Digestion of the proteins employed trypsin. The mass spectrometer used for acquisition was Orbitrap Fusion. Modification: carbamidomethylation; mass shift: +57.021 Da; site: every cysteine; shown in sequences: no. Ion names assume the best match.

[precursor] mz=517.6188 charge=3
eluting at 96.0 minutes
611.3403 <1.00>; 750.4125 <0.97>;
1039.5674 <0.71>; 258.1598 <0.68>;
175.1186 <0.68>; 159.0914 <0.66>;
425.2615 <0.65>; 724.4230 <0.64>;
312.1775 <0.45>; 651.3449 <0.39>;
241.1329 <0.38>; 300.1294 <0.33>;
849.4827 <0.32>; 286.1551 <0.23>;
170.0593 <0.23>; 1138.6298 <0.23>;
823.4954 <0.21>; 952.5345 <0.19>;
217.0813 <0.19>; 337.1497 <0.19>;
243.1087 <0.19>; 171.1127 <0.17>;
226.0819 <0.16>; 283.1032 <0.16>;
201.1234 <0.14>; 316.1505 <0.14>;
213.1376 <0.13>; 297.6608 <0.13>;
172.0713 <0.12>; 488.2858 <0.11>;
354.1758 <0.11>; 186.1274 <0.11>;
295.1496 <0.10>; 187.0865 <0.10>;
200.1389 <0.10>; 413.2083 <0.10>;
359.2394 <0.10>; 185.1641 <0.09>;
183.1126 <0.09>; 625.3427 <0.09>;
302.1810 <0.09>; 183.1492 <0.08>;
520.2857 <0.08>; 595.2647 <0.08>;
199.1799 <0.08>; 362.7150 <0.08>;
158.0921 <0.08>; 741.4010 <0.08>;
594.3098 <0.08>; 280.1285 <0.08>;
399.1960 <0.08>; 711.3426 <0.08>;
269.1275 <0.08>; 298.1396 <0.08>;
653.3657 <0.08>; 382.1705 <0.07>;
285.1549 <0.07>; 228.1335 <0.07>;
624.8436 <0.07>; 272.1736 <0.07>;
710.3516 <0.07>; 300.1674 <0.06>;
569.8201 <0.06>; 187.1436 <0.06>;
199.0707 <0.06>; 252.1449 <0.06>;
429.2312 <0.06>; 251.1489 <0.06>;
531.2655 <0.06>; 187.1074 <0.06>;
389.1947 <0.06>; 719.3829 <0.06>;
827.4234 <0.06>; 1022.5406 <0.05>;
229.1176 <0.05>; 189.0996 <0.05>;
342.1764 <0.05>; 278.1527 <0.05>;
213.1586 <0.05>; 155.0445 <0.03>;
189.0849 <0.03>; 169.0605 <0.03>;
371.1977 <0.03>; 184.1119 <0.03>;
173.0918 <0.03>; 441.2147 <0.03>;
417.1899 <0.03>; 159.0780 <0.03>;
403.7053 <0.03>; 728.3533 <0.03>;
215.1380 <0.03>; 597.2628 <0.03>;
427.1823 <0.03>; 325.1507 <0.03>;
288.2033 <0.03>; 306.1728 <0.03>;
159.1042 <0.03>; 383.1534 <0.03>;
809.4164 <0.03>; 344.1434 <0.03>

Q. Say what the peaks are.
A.
175.12 → y1
312.18 → y2
425.26 → y3
611.34 → y4
306.17 → y4++
724.42 → y5
362.72 → y5++
823.50 → y6
952.53 → y7
1039.57 → y8
520.29 → y8++
1138.63 → y9
569.82 → y9++
719.38 → y12++
171.11 → b2
285.15 → b3
728.35 → b7
827.42 → b8
158.09 → y1-NH3
295.15 → y2-NH3
594.31 → y4-NH3
297.66 → y4-NH3++
1022.54 → y8-NH3
624.84 → y10-H2O++
625.34 → y10-NH3++
710.35 → b7-H2O
809.42 → b8-H2O
172.07 → internal GN
185.16 → internal VL-CO
187.11 → internal VS
189.08 → internal SE-CO
199.07 → internal SE-H2O
200.14 → internal QV-CO
201.12 → internal EV-CO
213.16 → internal VL
217.08 → internal SE
228.13 → internal QV
229.12 → internal EV
243.11 → internal NQ
251.15 → internal LH
272.17 → internal LW-CO
298.14 → internal VSE-H2O
300.13 → internal GNQ
300.17 → internal LW
316.15 → internal VSE
342.18 → internal NQV
399.20 → internal GNQV
429.23 → internal SEVL
159.09 → imm. W

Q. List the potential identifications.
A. {"IGNQVSEVLWLHR": "high"}

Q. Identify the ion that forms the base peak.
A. The signal at m/z 611.3403 is annotated y4: the last 4 residues (WLHR), charge 1+.

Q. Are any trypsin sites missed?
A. None present.

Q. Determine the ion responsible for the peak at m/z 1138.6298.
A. Ion: y9. m/z: 1138.6298. Corresponds to the last 9 residues (VSEVLWLHR), charge 1+.